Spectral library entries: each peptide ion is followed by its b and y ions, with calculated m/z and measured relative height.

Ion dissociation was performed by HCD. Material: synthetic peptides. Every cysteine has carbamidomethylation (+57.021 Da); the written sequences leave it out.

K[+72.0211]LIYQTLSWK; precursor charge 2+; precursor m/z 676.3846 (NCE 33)
147.113  20 y1
314.207  69 b2
333.192  18 y2
420.224  36 y3
427.292  44 b3
533.308  15 y4
634.356  29 y5
718.413  3 b5
762.414  18 y6
819.461  4 b6
925.478  82 y7
1038.562  100 y8
1151.646  25 y9

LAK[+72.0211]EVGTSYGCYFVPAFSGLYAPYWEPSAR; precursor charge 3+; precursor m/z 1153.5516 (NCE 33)
175.119  37 y1
385.245  13 b3
430.241  49 y4
559.283  19 y5
613.356  11 b5
1005.479  100 y8
1076.516  57 y9
1239.579  47 y10
1409.685  13 y12
1811.875  21 y16

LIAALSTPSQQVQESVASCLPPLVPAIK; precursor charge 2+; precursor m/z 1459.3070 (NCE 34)
147.113  4 y1
227.175  13 b2
260.197  12 y2
298.213  16 b3
331.234  5 y3
369.250  28 b4
428.287  100 y4
482.334  7 b5
527.355  14 y5
737.492  6 y7
834.545  80 y8
1194.692  4 y11
1265.729  12 y12

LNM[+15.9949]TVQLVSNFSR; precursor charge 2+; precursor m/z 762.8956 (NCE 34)
175.119  47 y1
228.134  16 b2
262.151  4 y2
375.170  8 b3
409.219  8 y3
476.217  8 b4
523.262  10 y4
575.286  3 b5
610.294  45 y5
709.363  60 y6
822.447  41 y7
950.505  100 y8
1049.574  43 y9
1116.572  11 b10
1150.621  35 y10
1297.657  5 y11

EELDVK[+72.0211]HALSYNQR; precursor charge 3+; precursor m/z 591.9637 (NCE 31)
175.119  49 y1
259.092  40 b2
290.646  4 y4++
303.178  11 y2
372.177  1 b3
417.220  24 y3
487.203  4 b4
494.752  61 y8++
580.284  25 y4
586.272  9 b5
594.810  50 y9++
644.344  18 y10++
667.316  92 y5
701.857  66 y11++
758.399  78 y12++
780.400  54 y6
800.386  2 b13++
851.437  100 y7
988.496  38 y8
1188.612  17 y9

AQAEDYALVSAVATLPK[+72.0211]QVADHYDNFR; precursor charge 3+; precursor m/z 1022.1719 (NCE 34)
136.074  24 imm(Y)
175.119  32 y1
200.103  70 b2
271.140  23 b3
322.187  10 y2
426.193  7 y6++
436.230  28 y3
714.321  10 y5
749.310  9 b7
781.373  32 y12++
851.379  85 y6
1037.443  27 y8
1052.526  10 y18++
1136.512  11 y9
1264.571  22 y10
1561.739  100 y12
1674.823  14 y13

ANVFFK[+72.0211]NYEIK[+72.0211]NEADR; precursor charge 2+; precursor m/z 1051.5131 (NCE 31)
175.119  44 y1
186.087  90 b2
285.156  91 b3
290.146  7 y2
361.183  27 y3
432.224  36 b4
490.226  22 y4
579.293  17 b5
604.269  59 y5
762.370  12 y11++
779.409  14 b6
804.385  80 y6
871.425  3 b13++
906.944  2 b14++
909.439  2 y13++
917.469  55 y7
1015.995  2 y15++
1046.511  59 y8
1056.515  10 b8
1185.557  1 b9
1209.575  49 y9
1298.642  2 b10
1323.618  100 y10
1523.734  50 y11
1612.801  1 b12
1670.802  39 y12
1817.870  13 y13

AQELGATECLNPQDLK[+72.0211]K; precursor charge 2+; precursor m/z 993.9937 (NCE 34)
147.113  100 y1
200.103  76 b2
329.146  65 b3
347.229  16 y2
442.230  32 b4
499.251  51 b5
570.288  22 b6
1187.536  60 b11

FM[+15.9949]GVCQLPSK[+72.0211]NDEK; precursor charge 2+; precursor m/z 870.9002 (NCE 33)
147.113  7 y1
276.155  5 y2
295.111  21 b2
352.133  19 b3
391.182  5 y3
451.201  8 b4
505.225  11 y4
705.341  11 y5
792.373  10 y6
889.426  100 y7
1002.510  19 y8
1130.569  6 y9

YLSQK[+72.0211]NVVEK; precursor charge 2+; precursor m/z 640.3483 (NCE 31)
147.113  25 y1
276.155  19 y2
277.155  41 b2
364.187  9 b3
375.224  22 y3
394.729  1 y6++
458.759  4 y7++
474.292  9 y4
492.245  4 b4
502.275  11 y8++
502.774  5 b8++
558.817  3 y9++
588.335  20 y5
692.361  2 b5
788.451  34 y6
806.404  6 b6
905.473  2 b7
916.510  13 y7
1003.542  100 y8
1004.541  40 b8
1116.626  6 y9
1133.584  1 b9

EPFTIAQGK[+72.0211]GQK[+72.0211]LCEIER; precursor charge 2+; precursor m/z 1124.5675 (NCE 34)
175.119  100 y1
227.103  14 b2
304.162  19 y2
1461.737  23 y11

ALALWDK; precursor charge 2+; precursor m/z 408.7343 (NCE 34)
147.113  54 y1
185.128  84 b2
256.166  11 b3
262.140  100 y2
448.219  68 y3
561.303  35 y4
632.340  68 y5

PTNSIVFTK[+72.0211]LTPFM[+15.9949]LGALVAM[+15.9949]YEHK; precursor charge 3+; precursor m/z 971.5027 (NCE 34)
147.113  40 y1
199.108  8 b2
413.214  8 y3
833.431  68 b14++
918.484  68 b16++
954.003  85 b17++
1010.545  100 b18++
1060.079  85 b19++
1060.567  100 b9
1300.679  15 y22++